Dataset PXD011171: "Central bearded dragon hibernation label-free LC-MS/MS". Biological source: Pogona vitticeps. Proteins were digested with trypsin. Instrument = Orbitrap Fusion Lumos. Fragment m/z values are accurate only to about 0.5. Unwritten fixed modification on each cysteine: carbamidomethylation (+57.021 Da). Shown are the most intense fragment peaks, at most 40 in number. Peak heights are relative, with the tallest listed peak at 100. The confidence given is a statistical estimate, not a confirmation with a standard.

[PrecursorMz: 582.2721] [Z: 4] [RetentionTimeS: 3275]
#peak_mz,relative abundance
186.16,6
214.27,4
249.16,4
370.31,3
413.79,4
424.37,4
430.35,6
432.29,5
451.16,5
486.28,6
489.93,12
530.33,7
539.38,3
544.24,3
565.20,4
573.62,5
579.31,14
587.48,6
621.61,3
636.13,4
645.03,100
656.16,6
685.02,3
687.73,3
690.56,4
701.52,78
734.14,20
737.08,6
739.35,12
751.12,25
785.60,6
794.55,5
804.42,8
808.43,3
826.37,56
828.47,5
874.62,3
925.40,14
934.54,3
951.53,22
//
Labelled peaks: 186.16 [b3++]; 370.31 [y5++]; 413.79 [y6++]; 432.29 [y3]; 486.28 [b4]; 579.31 [y4]; 587.48 [b10++]; 645.03 [b11++]; 701.52 [b12++]; 739.35 [y5]; 751.12 [b13++]; 794.55 [b14++]; 808.43 [y6-H2O]; 826.37 [y6]; 874.62 [b15++]; 925.40 [y7]
Leading candidate: RVDDGSRLCNDLVSCFQER
Match probability: 99%
Modified residues: only the fixed ones
Formula: C93H152N32O34S2
Calculated monoisotopic mass: 2325.0590 Da
From protein: Protein kinase C and casein kinase substrate in neurons protein 3 isoform X1 (PACSIN3, A0ABM5F9P9)
Position in protein: 49-67
Organism: Pogona vitticeps
Precursor neutral mass: 2325.059 Da
Order taken from the database: R1-D3, G5-N10, Q17-R19